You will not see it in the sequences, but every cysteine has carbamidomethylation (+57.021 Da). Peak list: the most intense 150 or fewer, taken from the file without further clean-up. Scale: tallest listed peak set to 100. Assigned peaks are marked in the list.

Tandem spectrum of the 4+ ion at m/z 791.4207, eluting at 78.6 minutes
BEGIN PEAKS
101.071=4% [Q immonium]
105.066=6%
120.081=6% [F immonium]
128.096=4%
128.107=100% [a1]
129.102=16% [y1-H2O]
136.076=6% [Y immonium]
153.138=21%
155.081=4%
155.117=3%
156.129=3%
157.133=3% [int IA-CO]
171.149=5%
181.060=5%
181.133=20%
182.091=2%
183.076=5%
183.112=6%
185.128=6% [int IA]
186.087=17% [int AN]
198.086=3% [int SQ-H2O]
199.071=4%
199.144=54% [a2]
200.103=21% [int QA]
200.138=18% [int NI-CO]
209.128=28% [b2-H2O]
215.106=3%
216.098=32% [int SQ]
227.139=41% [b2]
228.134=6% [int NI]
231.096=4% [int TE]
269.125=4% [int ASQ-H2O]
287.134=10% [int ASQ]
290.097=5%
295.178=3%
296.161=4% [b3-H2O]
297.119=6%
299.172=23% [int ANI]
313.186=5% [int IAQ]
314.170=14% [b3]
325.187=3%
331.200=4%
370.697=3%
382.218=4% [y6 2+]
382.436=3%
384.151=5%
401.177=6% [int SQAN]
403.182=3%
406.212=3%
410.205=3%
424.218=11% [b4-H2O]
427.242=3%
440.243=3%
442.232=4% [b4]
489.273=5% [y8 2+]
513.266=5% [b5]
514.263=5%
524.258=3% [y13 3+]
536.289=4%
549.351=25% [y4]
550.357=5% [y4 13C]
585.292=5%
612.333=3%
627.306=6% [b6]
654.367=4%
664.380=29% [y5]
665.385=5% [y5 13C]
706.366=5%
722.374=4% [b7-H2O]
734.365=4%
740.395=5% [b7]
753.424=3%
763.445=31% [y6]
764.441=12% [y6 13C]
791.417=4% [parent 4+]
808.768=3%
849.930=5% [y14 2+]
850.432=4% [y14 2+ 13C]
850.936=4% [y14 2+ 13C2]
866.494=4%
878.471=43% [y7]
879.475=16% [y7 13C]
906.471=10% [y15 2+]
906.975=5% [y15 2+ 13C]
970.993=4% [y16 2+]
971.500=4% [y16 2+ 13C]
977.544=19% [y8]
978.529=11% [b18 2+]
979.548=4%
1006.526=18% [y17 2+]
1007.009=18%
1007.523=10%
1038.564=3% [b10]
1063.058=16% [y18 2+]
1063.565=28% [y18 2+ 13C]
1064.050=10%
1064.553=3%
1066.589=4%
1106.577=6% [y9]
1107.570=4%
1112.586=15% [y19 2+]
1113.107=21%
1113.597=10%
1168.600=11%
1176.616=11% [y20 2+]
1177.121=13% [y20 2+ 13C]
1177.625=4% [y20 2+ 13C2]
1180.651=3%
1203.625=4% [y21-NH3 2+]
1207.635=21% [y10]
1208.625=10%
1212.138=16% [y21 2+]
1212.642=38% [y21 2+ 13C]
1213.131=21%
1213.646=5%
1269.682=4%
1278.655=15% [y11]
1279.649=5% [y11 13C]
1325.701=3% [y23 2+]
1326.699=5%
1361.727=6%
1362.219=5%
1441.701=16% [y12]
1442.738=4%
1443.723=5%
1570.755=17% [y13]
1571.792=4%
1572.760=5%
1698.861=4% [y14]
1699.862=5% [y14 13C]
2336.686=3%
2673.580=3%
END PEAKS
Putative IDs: {"(+42.01)-LASQANIAQVLAELKEYATEVDVDFVRK": 0.75}
Neutral mass: 3161.654 Da

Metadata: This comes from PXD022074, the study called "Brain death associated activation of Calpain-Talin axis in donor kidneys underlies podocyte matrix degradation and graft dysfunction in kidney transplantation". Species: Homo sapiens. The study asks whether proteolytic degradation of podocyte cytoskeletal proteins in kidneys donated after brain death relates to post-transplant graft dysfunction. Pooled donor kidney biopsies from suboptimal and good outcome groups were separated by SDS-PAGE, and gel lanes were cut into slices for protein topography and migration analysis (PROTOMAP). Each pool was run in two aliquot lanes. Digestion was done with trypsin. The experiment used Q Exactive HF as its mass spectrometer.